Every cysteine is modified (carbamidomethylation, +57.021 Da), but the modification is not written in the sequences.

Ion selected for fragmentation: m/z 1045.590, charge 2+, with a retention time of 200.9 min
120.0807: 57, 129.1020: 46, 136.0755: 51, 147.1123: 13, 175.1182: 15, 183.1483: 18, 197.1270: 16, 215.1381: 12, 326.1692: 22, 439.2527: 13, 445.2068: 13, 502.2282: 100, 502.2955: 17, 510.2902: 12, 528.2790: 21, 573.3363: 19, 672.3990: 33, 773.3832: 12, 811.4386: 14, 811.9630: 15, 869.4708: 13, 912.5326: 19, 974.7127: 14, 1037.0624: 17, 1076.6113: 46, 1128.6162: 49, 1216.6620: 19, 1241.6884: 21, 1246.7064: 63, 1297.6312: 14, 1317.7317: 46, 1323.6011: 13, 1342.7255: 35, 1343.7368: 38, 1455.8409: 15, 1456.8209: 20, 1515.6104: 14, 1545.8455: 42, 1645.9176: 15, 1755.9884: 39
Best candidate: (carb)-KYPIDLAGLLQYVANQLK - 0.85; else other - 0.15
Calculated mass: 2089.1572 Da
Cleavages seen: 9 of 17
Precursor neutral mass: 2089.165 Da
Stretches of unproven order: K1-Y2, P3-I4, D5-L6, G8-L9, L10-Y12, N15-L17
Marked peaks: 147.1123 [y1], 502.2955 [y4], 573.3363 [y5], 672.3990 [y6], 1076.6113 [y9], 1246.7064 [y11], 1317.7317 [y12], 1545.8455 [y14], 1755.9884 [y16], 129.1020 [y1-H2O], 528.2790 [b4-NH3], 1037.0624 [parent-NH3^2], 326.1692 [PID internal], 439.2527 [PIDL internal], 510.2902 [PIDLA internal], 136.0755 [imm Y]

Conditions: The sample under study is from Homo sapiens. Sample conditions: run type: fraction series; strain: HEK293; material: cells; dose: 1 mg peptide; fraction: 04. Protease for the digest: trypsin. Fragmentation | HCD.